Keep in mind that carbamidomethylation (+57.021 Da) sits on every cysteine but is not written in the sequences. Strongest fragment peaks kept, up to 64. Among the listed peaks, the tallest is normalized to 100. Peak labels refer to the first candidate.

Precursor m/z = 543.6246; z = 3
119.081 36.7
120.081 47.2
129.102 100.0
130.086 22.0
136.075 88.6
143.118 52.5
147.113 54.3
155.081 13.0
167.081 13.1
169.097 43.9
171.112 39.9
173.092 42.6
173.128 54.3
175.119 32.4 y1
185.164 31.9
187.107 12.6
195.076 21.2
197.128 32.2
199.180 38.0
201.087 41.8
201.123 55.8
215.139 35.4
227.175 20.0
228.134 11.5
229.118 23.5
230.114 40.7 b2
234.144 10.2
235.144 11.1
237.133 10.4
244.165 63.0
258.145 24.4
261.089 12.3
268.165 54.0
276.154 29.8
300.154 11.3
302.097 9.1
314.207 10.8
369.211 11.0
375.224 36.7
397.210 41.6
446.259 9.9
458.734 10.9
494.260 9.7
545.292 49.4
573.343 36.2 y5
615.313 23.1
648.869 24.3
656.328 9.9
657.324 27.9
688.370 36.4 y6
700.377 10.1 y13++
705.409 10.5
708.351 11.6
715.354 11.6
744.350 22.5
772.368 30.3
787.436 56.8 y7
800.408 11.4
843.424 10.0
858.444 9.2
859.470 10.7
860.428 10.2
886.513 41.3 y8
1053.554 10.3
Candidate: TQLGEDVVVDGVNKR (probable)
Mods: none
Elemental formula: C68H117N21O25
Matched intensity: 14%
Bond coverage: 6 of 14
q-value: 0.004
Measured neutral mass: 1627.852 Da
Order not shown by the fragments: T1-Q2, L3-V7, G11-K14

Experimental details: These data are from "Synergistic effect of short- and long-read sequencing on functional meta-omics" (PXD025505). Peptides were generated by digestion with trypsin. MS instrument: Q Exactive HF.